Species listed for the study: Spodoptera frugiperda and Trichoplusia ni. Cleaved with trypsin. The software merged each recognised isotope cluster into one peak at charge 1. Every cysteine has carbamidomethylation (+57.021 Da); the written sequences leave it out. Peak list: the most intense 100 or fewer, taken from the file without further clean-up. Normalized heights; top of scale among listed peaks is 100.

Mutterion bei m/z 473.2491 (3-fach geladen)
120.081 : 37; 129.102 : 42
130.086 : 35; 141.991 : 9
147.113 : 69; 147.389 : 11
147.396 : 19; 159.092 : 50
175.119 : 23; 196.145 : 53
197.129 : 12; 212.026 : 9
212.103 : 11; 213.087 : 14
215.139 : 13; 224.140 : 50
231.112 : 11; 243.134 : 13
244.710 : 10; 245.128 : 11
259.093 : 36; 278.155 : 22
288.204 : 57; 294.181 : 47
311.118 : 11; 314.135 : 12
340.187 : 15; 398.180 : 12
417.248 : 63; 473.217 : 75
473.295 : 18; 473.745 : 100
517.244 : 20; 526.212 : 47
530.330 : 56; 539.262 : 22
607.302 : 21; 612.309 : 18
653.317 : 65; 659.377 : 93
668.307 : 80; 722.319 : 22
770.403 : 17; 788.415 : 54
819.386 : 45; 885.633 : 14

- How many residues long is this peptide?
  The peptide has 11 residues.

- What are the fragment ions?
  659.377 [y5] | 417.248 [y3] | 288.204 [y2] | 530.330 [y4] | 788.415 [y6] | 159.092 [immonium W] | 175.119 [y1] | 517.244 [b4] | 612.309 [b5-H2O] | 770.403 [y6-H2O] | 398.180 [b3-H2O]

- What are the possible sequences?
  WTQTLEEIELR (0.99)

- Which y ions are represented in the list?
  y1, y2, y3, y4, y5 and y6.

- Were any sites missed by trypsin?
  No missed cleavages.

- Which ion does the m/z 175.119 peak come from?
  m/z 175.119, ion y1, the last residue (R), charge 1+.

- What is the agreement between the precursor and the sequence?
  Expected m/z 473.2489; deviation +0.4 ppm.